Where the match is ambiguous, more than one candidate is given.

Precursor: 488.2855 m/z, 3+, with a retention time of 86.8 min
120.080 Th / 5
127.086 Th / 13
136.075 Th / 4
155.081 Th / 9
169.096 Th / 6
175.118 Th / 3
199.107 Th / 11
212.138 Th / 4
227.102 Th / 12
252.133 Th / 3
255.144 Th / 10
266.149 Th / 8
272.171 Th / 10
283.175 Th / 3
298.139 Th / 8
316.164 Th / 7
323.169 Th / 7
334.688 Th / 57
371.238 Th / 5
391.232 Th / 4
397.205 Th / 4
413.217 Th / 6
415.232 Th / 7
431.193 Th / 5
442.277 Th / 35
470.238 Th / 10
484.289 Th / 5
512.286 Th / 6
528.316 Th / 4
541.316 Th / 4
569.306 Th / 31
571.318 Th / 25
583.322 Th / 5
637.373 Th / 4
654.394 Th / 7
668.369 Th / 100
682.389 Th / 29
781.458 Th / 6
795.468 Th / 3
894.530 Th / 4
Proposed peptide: GPPAFVIIPEAVPR (prob. 99%)
Formula: C70H111N17O17; Theoretical neutral mass: 1461.8344 Da; Precursor error: +0.2 ppm; Matched intensity: 93%; Bonds covered: 12 of 13; Protein: Eukaryotic translation initiation factor 3 subunit C (AXG93_1247s1120, A0A176WN22); Taxon: Marchantia polymorpha; Residues whose order the peaks leave open: G1-P2
Matched peaks:
120.080 Th / 5 imm. F
127.086 Th / 13 a2
136.075 Th / 4 ?
155.081 Th / 9 b2
169.096 Th / 6 int(PA)
175.118 Th / 3 y1
199.107 Th / 11 int(PE-CO)
212.138 Th / 4 ?
227.102 Th / 12 int(PE)
252.133 Th / 3 b3
255.144 Th / 10 y2-NH3
266.149 Th / 8 int(PPA)
272.171 Th / 10 y2
283.175 Th / 3 ?
298.139 Th / 8 int(PEA)
316.164 Th / 7 int(PAF)
323.169 Th / 7 b4
334.688 Th / 57 y6^2
371.238 Th / 5 y3
391.232 Th / 4 y7^2
397.205 Th / 4 int(PEAV)
413.217 Th / 6 int(PPAF)
415.232 Th / 7 int(PAFV)
431.193 Th / 5 ?
442.277 Th / 35 y4
470.238 Th / 10 b5
484.289 Th / 5 ?
512.286 Th / 6 int(PPAFV)
528.316 Th / 4 int(PAFVI)
541.316 Th / 4 ?
569.306 Th / 31 b6
571.318 Th / 25 y5
583.322 Th / 5 ?
637.373 Th / 4 ?
654.394 Th / 7 a7
668.369 Th / 100 y6
682.389 Th / 29 b7
781.458 Th / 6 y7
795.468 Th / 3 b8
894.530 Th / 4 y8

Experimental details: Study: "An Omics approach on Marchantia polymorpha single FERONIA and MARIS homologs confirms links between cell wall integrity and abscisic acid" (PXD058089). The sample under study is from Marchantia polymorpha. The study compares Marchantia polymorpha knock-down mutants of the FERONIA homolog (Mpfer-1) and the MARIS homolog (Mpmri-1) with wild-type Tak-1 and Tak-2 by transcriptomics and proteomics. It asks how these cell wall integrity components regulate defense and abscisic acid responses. Recorded for this sample: run type: fraction series; material: thallus with rhizoids; pooled conditions: Tak-1, Tak-2, Mpfer-1, Mpmri-1; extract: strong cation exchange fractionation; fraction: SCX fraction 5. Cleaved with trypsin. The fragmentation method was HCD, and the measurements were made on Q Exactive Plus.